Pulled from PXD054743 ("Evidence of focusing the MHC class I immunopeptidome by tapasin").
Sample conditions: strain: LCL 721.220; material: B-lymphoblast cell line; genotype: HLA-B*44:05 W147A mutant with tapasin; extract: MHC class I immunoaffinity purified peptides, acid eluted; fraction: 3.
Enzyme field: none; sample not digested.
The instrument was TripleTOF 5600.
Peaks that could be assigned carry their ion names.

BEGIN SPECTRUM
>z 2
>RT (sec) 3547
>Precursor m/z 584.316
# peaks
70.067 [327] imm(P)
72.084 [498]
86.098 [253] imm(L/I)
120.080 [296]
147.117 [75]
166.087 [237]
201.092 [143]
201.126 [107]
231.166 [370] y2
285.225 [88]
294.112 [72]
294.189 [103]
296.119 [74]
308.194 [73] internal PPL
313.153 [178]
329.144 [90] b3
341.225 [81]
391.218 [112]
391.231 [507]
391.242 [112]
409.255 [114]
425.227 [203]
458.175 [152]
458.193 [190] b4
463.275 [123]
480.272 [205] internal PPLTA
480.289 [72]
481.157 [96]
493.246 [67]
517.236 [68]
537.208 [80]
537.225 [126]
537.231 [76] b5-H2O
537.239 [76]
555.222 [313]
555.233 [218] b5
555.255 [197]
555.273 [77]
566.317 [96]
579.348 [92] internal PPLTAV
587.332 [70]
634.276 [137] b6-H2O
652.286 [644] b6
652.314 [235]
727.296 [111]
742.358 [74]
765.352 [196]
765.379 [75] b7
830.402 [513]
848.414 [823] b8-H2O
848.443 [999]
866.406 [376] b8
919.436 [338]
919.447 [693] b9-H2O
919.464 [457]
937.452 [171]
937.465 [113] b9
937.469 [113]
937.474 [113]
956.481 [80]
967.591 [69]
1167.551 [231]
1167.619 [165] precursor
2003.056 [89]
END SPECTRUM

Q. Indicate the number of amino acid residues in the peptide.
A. It has 11 residues.

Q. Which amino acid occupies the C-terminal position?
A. Leucine or isoleucine (L/I)

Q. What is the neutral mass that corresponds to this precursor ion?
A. Taking the proton mass 1.00728 off the m/z and then multiplying by 2 gives 1166.617 Da.

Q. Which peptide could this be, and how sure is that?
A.
- QEAEPPLTAVL (secure, 99%)

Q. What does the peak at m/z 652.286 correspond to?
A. m/z: 652.286 | Ion: b6 | Description: the first 6 residues (QEAEPP), charge 1+

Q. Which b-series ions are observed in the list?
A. b3, b4, b5, b6, b7, b8 and b9.

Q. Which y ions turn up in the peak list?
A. y2.